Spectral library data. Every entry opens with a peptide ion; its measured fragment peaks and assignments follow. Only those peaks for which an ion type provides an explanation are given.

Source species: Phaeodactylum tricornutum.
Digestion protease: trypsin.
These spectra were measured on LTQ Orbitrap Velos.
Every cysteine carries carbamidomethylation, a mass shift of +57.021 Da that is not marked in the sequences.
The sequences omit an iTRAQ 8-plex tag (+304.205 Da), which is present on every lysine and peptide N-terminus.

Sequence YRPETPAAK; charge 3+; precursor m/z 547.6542
305.209 43 intact tag
312.690 61 b2 2+
345.723 59 y4 2+
425.739 68 b4 2+
451.315 95 y1
468.270 33 b1
476.256 38 b5 2+
522.351 91 y2
541.651 22 precursor-H2O 3+
560.304 100 b7 2+
593.386 47 y3
595.821 46 b8 2+
607.347 75 b2-NH3
690.441 95 y4
833.429 32 b4-NH3
1190.641 39 b8
Estimated confidence: 99%

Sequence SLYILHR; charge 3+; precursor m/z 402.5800
110.071 8 immonium H
136.075 100 immonium Y
156.593 7 y2 2+
175.118 22 y1
213.133 8 y3 2+
269.675 10 y4 2+
312.177 32 y2
351.209 14 y5 2+
392.239 39 b1
425.261 95 y3
477.328 5 a2
487.313 14 b2-H2O
505.324 67 b2
538.344 64 y4
668.386 52 b3
701.406 38 y5
781.461 8 b4
Estimated confidence: 99%